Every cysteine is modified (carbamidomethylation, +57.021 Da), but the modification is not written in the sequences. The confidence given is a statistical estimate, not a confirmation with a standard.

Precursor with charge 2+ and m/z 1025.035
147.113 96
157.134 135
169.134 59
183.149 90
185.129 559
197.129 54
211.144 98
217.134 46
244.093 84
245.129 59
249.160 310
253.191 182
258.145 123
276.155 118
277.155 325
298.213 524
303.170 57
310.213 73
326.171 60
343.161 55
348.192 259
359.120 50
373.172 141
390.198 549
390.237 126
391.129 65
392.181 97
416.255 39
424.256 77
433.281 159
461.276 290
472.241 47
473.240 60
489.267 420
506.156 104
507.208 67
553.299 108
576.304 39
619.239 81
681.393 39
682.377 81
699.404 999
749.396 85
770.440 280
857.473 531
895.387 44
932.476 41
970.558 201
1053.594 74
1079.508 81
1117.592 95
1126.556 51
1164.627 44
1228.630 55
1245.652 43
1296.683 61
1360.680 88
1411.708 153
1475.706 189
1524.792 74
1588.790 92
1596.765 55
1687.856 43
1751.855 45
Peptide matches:
1. IAIYLDDQM[+15.9949]ISAPIVNEK (prob. 99%)
Elemental formula: C91H149N21O30S | Calculated monoisotopic mass: 2048.0500 Da | Cleavages seen: 15 of 17 | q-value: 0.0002 | Species: Acetivibrio thermocellus | Precursor neutral mass: 2048.055 Da
Fragment annotation:
y_1: 147.113
a_2: 157.134
int. PI-CO: 183.149
b_2: 185.129
int. PI: 211.144
int. DQ: 244.093
int. IY-CO: 249.160
y_2-H2O: 258.145
y_2: 276.155
int. IY: 277.155
b_3: 298.213
int. PIV: 310.213
int. VNE: 343.161
int. AIY: 348.192
int. DDQ: 359.120
y_3-NH3: 373.172
y_3: 390.198
int. IYL: 390.237
int. DQM[+15.9949]: 391.129
int. YLD: 392.181
int. PIVN: 424.256
a_4: 433.281
b_4: 461.276
y_4-NH3: 472.241
y_4: 489.267
int. DDQM[+15.9949]: 506.156
int. YLDD: 507.208
int. PIVNE: 553.299
y_6-H2O: 681.393
y_6-NH3: 682.377
y_6: 699.404
y_7: 770.440
y_8: 857.473
b_8: 932.476
y_9: 970.558
y_10-CH4SO: 1053.594
b_9: 1079.508
y_10: 1117.592
y_11-NH3: 1228.630
y_11: 1245.652
y_12-CH4SO: 1296.683
y_12: 1360.680
y_13-CH4SO: 1411.708
y_13: 1475.706
y_14-CH4SO: 1524.792
y_14: 1588.790
y_15-CH4SO: 1687.856
y_15: 1751.855

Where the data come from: Recorded for this sample: organism: SEM1b microbial consortium (Ruminiclostridium thermocellum, Coprothermobacter proteolyticus, Methanothermobacter thermautotrophicus and others); material: cells from culture; medium: spruce cellulose medium; time: 23 h. Protease used: trypsin. Tandem mass spectra were obtained on Q Exactive by means of HCD fragmentation.